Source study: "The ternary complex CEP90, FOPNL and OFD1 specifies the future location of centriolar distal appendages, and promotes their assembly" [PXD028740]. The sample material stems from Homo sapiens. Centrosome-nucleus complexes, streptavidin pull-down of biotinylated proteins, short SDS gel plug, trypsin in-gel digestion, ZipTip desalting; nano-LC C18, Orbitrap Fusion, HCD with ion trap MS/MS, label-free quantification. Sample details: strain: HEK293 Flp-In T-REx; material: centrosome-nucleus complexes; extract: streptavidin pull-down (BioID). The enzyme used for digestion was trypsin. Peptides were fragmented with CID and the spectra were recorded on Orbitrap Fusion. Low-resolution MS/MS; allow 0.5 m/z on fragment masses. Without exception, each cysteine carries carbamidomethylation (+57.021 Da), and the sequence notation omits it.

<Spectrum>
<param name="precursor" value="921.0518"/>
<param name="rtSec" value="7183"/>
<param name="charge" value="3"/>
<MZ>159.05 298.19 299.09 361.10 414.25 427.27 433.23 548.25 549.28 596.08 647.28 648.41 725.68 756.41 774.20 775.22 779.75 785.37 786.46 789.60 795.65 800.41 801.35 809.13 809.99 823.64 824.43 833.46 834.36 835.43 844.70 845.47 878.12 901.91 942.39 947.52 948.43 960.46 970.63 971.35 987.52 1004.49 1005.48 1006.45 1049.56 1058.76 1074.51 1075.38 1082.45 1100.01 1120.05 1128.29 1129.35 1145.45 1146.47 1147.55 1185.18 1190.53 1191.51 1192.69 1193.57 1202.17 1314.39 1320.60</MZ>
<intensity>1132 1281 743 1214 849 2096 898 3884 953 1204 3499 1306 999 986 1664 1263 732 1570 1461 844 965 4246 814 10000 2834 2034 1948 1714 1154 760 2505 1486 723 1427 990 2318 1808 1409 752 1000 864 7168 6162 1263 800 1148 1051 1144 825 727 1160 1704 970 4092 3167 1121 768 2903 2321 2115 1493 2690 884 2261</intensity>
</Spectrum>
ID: SSADPNSDWNAPAEEWGNWVDEER
Posterior probability: 0.99
Other possibilities: none
Mods: none | Calculated monoisotopic mass: 2760.1324 Da | Cleavages seen: 12 of 23 | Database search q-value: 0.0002 | Neutral mass: 2760.134 Da | Cleavage: one end was not made by the enzyme
Ion assignments:
809.13 y13++
1004.49 y8+
1145.45 b11+
548.25 y4+
647.28 y5+
1146.47 b11+ M+1
1190.53 y9+
844.70 y14++
1191.51 y9+ M+1
947.52 y7+
833.46 y6+
774.20 b8+
960.46 b9+
648.41 y5+ M+1
361.10 b4+
834.36 y6+ M+1
159.05 imm. W
1074.51 b10+
942.39 b9-H2O+
549.28 y4+ M+1
433.23 y3+